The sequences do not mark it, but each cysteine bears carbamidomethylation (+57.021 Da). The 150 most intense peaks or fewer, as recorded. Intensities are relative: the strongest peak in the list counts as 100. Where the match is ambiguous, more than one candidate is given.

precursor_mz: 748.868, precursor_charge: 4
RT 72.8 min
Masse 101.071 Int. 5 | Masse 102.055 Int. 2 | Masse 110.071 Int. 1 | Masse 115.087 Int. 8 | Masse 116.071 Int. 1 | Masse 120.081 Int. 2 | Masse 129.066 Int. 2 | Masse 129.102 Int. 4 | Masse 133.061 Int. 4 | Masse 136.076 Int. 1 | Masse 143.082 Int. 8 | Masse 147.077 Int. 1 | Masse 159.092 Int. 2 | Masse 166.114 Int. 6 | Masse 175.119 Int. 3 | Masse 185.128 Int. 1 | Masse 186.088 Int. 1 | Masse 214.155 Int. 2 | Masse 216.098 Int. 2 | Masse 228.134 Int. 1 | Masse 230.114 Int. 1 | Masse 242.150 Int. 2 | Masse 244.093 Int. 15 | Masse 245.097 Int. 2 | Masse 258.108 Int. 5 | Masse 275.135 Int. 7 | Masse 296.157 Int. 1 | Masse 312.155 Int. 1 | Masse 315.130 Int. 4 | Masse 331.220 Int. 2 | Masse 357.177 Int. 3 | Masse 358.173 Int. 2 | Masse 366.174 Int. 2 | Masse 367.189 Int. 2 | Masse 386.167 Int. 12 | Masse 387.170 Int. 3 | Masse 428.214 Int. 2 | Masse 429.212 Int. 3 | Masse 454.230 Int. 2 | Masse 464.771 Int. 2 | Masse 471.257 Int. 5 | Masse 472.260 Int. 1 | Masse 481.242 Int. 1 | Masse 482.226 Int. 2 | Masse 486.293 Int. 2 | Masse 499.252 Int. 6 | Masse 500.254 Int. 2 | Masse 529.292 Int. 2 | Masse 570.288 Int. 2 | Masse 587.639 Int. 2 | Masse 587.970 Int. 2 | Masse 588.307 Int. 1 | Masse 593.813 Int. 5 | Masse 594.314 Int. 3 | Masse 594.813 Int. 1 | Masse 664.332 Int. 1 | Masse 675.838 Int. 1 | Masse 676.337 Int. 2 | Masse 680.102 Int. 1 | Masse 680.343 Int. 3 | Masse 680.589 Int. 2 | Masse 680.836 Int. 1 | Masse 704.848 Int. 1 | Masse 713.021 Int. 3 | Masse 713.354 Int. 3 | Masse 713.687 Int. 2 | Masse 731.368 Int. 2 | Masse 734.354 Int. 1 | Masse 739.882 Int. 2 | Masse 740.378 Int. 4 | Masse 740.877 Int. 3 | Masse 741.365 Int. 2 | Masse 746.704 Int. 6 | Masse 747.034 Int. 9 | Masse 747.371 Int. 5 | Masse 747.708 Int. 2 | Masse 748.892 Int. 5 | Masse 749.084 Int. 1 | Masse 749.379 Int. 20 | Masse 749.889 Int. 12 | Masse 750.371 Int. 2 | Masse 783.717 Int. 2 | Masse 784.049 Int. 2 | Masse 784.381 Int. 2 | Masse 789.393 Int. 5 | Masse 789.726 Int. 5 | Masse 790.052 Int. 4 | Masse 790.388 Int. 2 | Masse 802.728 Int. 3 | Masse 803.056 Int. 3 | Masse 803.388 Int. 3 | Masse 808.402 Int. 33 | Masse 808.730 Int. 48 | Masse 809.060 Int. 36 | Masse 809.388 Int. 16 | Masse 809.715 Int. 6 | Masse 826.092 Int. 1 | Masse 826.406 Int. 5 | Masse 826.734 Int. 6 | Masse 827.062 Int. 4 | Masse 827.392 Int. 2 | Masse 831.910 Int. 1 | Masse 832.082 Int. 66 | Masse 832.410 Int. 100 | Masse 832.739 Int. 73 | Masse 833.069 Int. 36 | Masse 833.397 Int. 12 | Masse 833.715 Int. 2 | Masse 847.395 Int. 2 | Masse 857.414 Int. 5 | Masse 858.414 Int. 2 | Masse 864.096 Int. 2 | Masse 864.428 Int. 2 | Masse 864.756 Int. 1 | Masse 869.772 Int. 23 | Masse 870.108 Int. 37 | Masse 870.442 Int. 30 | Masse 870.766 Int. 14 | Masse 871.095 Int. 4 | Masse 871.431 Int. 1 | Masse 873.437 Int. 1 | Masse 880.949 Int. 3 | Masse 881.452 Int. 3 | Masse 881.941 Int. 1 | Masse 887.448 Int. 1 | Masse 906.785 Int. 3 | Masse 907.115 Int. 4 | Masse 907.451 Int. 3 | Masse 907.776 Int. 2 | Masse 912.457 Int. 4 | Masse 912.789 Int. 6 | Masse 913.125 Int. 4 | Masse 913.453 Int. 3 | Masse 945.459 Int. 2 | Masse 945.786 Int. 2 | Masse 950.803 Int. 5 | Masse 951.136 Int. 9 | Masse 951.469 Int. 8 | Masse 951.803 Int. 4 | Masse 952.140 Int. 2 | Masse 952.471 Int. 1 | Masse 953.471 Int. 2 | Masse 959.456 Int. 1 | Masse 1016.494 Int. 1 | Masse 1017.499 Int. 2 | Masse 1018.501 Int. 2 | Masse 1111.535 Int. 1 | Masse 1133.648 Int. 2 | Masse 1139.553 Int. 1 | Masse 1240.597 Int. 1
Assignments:
101.071,immonium Q
102.055,immonium E
115.087,a2
120.081,immonium F
129.066,int AG
143.082,b2
166.114,y2++
175.119,y1
185.128,int IA
186.088,int GQ
214.155,int QI-CO
216.098,int DQ-CO
230.114,a3
242.150,int QI
244.093,int DQ
245.097,int DQ isotope
258.108,b3
315.130,int ADQ
331.220,y2
357.177,int DQI
358.173,a4
386.167,b4
387.170,b4 isotope
428.214,int ADQI
464.771,y8++
471.257,a5
472.260,a5 isotope
481.242,b5-H2O
482.226,b5-NH3
499.252,b5
500.254,b5 isotope
529.292,y9++
570.288,b6
587.639,y15+++
587.970,y15+++ isotope
588.307,y15+++ 2nd isotope
593.813,y10++
594.314,y10++ isotope
594.813,y10++ 2nd isotope
713.021,y18+++
713.354,y25++++
746.704,y19+++
747.034,y19+++ isotope
747.371,y19+++ 2nd isotope
747.708,y19+++ 3rd isotope
789.393,y20+++
789.726,y20+++ isotope
808.402,y21+++
808.730,y21+++ isotope
809.060,y21+++ 2nd isotope
809.388,y21+++ 3rd isotope
832.082,y22+++
832.410,y22+++ isotope
832.739,y22+++ 2nd isotope
833.069,y22+++ 3rd isotope
869.772,y23+++
870.108,y23+++ isotope
870.442,y23+++ 2nd isotope
880.949,y15++
881.452,y15++ isotope
912.457,y24+++
912.789,y24+++ isotope
913.125,y24+++ 2nd isotope
913.453,y24+++ 3rd isotope
950.803,y25+++
951.136,y25+++ isotope
951.469,y25+++ 2nd isotope
951.803,y25+++ 3rd isotope
Potential peptides:
  AADQIAGQTFNDVGRFDEEGVVNVERR [99%]
PTMs: none; Chemical formula: C126H198N40O45; Calculated mass: 2991.4435 Da; Explained intensity: 75%; Bonds covered: 14 of 26; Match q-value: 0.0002; Observed mass: 2991.443 Da

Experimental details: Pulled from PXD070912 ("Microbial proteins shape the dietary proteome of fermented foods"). Cleaved with trypsin. For these measurements the instrument was Orbitrap Exploris 480 and fragmentation was done by HCD.